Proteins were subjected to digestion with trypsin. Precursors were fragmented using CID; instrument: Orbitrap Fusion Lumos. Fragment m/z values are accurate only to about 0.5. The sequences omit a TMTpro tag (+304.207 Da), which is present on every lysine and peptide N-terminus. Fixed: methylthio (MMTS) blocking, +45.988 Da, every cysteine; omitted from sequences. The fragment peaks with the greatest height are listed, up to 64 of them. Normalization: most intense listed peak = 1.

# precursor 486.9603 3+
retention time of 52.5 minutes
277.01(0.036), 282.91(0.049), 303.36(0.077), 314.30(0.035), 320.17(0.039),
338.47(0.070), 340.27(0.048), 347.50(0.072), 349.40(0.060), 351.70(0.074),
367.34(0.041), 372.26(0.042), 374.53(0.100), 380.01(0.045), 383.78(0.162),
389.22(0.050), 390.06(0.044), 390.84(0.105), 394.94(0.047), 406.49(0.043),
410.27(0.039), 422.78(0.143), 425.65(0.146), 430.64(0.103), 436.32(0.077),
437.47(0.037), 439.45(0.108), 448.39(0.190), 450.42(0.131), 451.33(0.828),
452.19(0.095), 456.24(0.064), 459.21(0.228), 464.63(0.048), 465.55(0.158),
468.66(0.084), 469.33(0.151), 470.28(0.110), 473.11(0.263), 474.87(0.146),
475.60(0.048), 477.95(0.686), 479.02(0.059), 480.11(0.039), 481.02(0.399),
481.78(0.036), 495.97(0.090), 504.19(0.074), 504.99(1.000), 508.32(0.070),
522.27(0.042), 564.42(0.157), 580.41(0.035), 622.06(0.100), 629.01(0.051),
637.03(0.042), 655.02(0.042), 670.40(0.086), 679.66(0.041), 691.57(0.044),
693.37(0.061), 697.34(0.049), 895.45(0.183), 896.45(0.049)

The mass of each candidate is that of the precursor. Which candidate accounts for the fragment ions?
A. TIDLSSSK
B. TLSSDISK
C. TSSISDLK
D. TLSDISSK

C, peptide TSSISDLK.

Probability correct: 98%
Peak assignments: y4++ 383.78 | b5++ 390.84 | b6-H2O++ 439.45 | b6++ 448.39 | y1 451.33 | y1 M+1 452.19 | y6-H2O++ 474.87 | precursor-H2O+++ 481.02 | b7-H2O++ 495.97 | b7++ 504.99 | y2 564.42 | b3 580.41 | b4 693.37 | b6 895.45 | b6 M+1 896.45